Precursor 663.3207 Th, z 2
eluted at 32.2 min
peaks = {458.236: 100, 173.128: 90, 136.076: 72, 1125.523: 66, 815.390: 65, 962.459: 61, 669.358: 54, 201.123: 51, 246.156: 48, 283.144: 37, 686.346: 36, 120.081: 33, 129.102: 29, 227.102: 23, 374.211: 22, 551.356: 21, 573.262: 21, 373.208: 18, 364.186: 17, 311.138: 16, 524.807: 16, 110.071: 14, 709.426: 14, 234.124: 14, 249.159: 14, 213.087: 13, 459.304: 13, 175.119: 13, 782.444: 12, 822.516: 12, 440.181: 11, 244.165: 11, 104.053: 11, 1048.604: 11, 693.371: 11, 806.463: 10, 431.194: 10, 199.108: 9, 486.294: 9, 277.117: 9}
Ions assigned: {"120.081": "F immonium", "136.076": "Y immonium", "173.128": "a2", "175.119": "y1", "201.123": "b2", "213.087": "DP internal", "246.156": "y2", "277.117": "FE internal", "283.144": "YF-CO internal", "311.138": "YF internal", "364.186": "b3", "440.181": "YFE internal", "458.236": "y4", "573.262": "y5", "686.346": "y6", "815.390": "y7", "962.459": "y8", "1125.523": "y9"}
Leading candidate: TVYFELDPDAR [99%]
Modified residues: none; Chemical formula: C60H88N14O20; Calculated monoisotopic mass: 1324.6299 Da; Precursor mass error: -2.3 ppm; Share of listed intensity explained: 68%; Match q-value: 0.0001; From protein: Extracellular solute-binding protein family 5 (Amuc_1853, B2UN56); Residues: 200-210; Protein's organism: Akkermansia muciniphila; Precursor neutral mass: 1324.627 Da

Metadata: Organism(s): Akkermansia muciniphila ATCC BAA-835. Conditions of this sample: strain: MucT (ATCC BAA-835); material: cells; medium: basal medium; treatment: vehicle control; time: 12 h. Digestion: trypsin. Which instrument and fragmentation? Orbitrap Exploris 480 and HCD.